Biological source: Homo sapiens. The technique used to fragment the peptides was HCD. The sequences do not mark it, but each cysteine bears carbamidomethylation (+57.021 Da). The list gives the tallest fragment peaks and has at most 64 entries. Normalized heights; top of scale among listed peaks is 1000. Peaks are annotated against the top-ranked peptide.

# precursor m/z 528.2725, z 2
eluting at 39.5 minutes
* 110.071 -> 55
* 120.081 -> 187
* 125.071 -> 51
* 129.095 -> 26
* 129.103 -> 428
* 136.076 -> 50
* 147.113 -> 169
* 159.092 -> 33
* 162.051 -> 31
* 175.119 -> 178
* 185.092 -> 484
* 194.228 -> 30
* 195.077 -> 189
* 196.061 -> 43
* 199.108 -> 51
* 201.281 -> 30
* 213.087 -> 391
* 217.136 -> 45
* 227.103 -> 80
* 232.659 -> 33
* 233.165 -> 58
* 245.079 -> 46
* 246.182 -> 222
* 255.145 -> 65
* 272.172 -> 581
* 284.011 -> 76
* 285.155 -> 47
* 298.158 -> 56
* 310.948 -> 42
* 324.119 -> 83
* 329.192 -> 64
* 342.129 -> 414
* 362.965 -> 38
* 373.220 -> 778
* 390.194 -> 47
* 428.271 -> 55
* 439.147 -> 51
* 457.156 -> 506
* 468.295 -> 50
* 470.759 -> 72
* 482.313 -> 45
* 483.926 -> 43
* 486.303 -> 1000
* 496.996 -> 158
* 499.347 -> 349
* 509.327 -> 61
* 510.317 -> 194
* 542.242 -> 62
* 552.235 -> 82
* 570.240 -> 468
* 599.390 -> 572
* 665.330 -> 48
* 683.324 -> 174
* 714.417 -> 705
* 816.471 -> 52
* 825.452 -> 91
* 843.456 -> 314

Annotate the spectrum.
y1 +R (175.119), y2 +P (272.172), y3 +T (373.220), y4 +L (486.303), y5 +L (599.390), y6 +D (714.417), y7 +E (843.456), y8++ +P (470.759), b2 +DP (213.087), b3 +E (342.129), b4 +D (457.156), b5 +L (570.240), b6 +L (683.324), y2-NH3 (255.145), y4-H2O (468.295), y7-H2O (825.452), b2-H2O (195.077), b3-H2O (324.119), b4-H2O (439.147), b5-H2O (552.235), a2 (185.092), a5 (542.242), int(TP) (199.108), int(PE) (227.103), int(ED) (245.079)

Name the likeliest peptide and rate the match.
DPEDLLTPR 0.99